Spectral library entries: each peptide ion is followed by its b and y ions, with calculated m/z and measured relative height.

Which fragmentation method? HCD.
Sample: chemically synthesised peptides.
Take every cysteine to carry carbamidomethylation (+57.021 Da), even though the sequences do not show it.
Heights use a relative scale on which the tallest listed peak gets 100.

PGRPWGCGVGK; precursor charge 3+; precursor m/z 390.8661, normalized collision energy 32
(147.11, 36) (y1),(155.08, 8) (b2),(204.13, 50) (y2)
(297.66, 3) (b5++),(311.18, 8) (b3),(326.17, 7) (b6++)
(360.22, 13) (y4),(406.19, 10) (b7++),(430.71, 5) (y8++)
(434.70, 28) (b8++),(508.76, 7) (y9++),(520.25, 9) (y5)
(537.27, 100) (y10++),(577.28, 13) (y6),(594.31, 3) (b5)
(651.34, 11) (b6),(860.41, 8) (y8),(868.39, 35) (b8)

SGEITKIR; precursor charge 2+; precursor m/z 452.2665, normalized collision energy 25
(145.06, 14) (b2),(175.12, 37) (y1),(274.10, 70) (b3)
(288.20, 13) (y2),(315.72, 17) (y5++),(380.24, 31) (y6++)
(387.19, 10) (b4),(408.75, 43) (y7++),(416.30, 27) (y3)
(488.24, 5) (b5),(517.35, 100) (y4),(630.43, 52) (y5)
(729.41, 6) (b7),(759.47, 12) (y6)

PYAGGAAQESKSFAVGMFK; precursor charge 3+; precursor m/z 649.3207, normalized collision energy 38
(147.11, 100) (y1),(261.12, 40) (b2),(294.18, 52) (y2)
(332.16, 14) (b3),(425.22, 4) (y3),(446.20, 7) (b5)
(482.24, 44) (y4),(581.31, 17) (y5),(652.35, 18) (y6)
(715.36, 4) (y13++),(799.42, 13) (y7),(807.90, 4) (y16++)
(886.45, 24) (y8),(1101.58, 16) (y10),(1230.62, 5) (y11)